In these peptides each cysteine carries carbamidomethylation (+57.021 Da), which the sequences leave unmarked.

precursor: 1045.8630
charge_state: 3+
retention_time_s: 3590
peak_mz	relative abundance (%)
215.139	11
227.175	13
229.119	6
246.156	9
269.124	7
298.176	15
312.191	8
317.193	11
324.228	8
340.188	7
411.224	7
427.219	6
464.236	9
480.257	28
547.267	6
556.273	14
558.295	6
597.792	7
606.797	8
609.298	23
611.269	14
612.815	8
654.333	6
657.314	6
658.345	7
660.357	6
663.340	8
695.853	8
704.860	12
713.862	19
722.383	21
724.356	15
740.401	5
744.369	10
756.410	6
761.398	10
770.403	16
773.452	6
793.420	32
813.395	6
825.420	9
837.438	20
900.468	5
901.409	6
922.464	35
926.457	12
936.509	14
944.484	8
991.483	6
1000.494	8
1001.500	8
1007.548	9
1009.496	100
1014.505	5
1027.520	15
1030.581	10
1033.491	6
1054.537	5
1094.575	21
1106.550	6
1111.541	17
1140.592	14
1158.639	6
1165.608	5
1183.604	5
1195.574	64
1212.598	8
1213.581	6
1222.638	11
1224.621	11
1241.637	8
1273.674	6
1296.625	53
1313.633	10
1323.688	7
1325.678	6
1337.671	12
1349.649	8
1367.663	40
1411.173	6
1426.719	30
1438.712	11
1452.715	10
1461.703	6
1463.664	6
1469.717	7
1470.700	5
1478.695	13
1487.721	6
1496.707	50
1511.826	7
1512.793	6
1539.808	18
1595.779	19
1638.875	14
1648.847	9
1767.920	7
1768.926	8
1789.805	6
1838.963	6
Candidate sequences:
1. FPEIAWSITPGNSSPLTDGASAVLIM[+15.9949]SETK | 90%
Modifications: oxidation on M26
Monoisotopic mass: 3134.5482 Da
Bonds covered: 15 of 29
Protein match: 3-ketoacyl-CoA thiolase (Thiolase I, acetyl-CoA transferase) (fadA, Q0RG14)
Residues: 239-268
Protein's organism: Frankia alni
Precursor neutral mass: 3134.567 Da
Residues the ladder does not order: F1-A5, S7-I8, T9-S14, P15-L16, S27-K30
Peak identities:
m/z 269.124: int. PGN
m/z 298.176: int. SPL
m/z 312.191: int. ITP
m/z 340.188: int. PEI
m/z 411.224: int. PEIA
m/z 427.219: int. PLTD
m/z 464.236: y(4)
m/z 558.295: b(5)
m/z 611.269: y(5)
m/z 660.357: y(6)-CH4SO
m/z 724.356: y(6)
m/z 744.369: b(6)
m/z 813.395: b(7)-H2O
m/z 837.438: y(7)
m/z 936.509: y(8)
m/z 944.484: b(8)
m/z 1007.548: y(9)
m/z 1027.520: b(9)-H2O
m/z 1030.581: y(10)-CH4SO
m/z 1094.575: y(10)
m/z 1158.639: y(12)-CH4SO
m/z 1165.608: y(11)
m/z 1222.638: y(12)
m/z 1296.625: b(12)-NH3
m/z 1337.671: y(13)
m/z 1438.712: y(14)
m/z 1469.717: b(14)-H2O
m/z 1470.700: b(14)-NH3
m/z 1487.721: b(14)
m/z 1648.847: y(16)
Likely co-fragmented peptide: LTTPLIRDDDTGQLVEATWSEALEYAAR, 3+, precursor 1045.53. Ions: b(2) 215.139, y(2) 246.156, y(3) 317.193, y(4) 480.257, y(5) 609.298, y(6) 722.383, y(7) 793.420, y(8) 922.464, y(9) 1009.496, b(10) 1140.592, y(10) 1195.574, b(11) 1241.637, y(12) 1367.663, b(13) 1426.719, y(13) 1496.707, b(14) 1539.808, y(14) 1595.779, b(15) 1638.875, b(16) 1767.920, b(17) 1838.963

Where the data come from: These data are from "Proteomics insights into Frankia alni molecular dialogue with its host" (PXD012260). The material is from Frankia alni ACN14a. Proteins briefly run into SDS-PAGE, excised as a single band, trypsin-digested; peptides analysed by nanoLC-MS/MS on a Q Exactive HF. Experimental condition: strain: ACN14a. Digestion of the proteins employed trypsin.